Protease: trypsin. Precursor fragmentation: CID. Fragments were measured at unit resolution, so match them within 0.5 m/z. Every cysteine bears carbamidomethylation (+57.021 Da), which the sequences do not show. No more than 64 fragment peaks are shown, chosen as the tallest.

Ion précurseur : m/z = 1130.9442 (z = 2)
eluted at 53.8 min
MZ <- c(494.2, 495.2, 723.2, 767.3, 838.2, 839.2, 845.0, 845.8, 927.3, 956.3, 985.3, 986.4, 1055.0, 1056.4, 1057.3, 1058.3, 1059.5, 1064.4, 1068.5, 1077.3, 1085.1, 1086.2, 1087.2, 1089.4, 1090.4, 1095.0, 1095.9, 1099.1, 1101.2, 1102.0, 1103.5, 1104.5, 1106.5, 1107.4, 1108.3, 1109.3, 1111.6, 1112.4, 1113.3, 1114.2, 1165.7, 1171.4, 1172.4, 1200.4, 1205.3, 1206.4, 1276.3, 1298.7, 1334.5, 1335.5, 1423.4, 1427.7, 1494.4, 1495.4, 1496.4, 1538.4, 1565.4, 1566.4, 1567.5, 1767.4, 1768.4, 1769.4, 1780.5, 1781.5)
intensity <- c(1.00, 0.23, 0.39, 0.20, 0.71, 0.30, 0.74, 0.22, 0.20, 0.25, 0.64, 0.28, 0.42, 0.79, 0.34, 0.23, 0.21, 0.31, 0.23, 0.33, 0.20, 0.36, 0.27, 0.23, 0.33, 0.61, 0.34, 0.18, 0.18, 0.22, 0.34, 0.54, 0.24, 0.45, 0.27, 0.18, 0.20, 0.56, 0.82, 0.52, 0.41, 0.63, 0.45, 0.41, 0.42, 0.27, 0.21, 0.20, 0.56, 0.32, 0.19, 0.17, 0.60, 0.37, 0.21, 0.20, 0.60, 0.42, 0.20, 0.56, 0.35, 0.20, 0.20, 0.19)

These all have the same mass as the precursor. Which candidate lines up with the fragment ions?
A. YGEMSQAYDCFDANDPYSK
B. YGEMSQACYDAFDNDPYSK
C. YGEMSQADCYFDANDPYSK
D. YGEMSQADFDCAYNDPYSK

Candidate B: YGEMSQACYDAFDNDPYSK. A count of matched b and y ions gives 11 for A, 19 for B, 11 for C and 9 for D.

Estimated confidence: very strong, 99%
Assignments: [(494.2, "y4"), (723.2, "y6"), (838.2, "y7"), (985.3, "y8"), (1056.4, "y9"), (1171.4, "y10"), (1334.5, "y11"), (1494.4, "y12"), (1565.4, "y13"), (1780.5, "y15"), (956.3, "y16++"), (767.3, "b7"), (927.3, "b8"), (1090.4, "b9"), (1205.3, "b10"), (1276.3, "b11"), (1423.4, "b12"), (1538.4, "b13"), (1767.4, "b15"), (495.2, "y4 isotope"), (839.2, "y7 isotope"), (986.4, "y8 isotope"), (1057.3, "y9 isotope"), (1172.4, "y10 isotope"), (1206.4, "b10 isotope"), (1335.5, "y11 isotope"), (1495.4, "y12 isotope"), (1566.4, "y13 isotope"), (1768.4, "b15 isotope"), (1781.5, "y15 isotope")]